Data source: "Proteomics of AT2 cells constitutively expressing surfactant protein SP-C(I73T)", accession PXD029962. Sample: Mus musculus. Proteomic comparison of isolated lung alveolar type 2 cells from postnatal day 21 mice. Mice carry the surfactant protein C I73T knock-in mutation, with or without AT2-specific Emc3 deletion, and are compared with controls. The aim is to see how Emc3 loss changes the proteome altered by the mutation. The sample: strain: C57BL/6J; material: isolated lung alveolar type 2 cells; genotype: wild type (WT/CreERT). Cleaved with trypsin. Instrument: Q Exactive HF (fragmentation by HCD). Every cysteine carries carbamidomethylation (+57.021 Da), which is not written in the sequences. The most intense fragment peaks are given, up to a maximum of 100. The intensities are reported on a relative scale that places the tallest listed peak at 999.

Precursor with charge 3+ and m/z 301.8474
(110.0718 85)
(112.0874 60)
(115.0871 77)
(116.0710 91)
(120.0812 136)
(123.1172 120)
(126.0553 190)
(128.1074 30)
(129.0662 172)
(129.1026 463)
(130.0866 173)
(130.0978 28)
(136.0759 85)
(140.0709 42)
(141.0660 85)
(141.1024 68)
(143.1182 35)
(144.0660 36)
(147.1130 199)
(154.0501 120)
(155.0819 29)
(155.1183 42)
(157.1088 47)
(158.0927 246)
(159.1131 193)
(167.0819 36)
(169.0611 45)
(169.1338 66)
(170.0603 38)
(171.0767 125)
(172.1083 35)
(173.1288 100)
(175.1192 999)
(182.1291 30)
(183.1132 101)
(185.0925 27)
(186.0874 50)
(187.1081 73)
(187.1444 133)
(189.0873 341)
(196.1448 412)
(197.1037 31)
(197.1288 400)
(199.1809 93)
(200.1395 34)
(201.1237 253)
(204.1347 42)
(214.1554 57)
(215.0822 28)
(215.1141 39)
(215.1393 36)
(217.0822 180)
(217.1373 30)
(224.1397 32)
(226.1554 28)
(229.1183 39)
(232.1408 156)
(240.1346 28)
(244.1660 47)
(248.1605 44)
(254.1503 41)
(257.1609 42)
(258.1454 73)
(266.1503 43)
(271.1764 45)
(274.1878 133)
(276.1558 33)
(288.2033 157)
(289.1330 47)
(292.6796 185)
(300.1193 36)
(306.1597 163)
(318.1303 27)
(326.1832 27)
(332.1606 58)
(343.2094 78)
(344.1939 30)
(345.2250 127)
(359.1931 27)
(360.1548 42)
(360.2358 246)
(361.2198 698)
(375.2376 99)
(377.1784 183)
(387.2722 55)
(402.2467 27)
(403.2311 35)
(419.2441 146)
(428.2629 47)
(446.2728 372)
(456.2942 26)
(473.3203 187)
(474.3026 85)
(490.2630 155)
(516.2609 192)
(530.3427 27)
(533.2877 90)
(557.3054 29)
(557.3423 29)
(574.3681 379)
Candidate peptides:
- LSETLGRK (75%)
- KLSETLGR (20%)
Annotated peaks under the best match: y_1-H2O at 129.10, y_5 at 574.37, b_2 at 201.12, y_3 at 360.24, y_1 at 147.11, y_4 at 473.32, y_1-NH3 at 130.09, b_2-H2O at 183.11, a_2 at 173.13, y_3-NH3 at 343.21, imm R-NH3 at 112.09, y_3-NH3++ at 172.11, y_5-NH3 at 557.34, y_4-NH3 at 456.29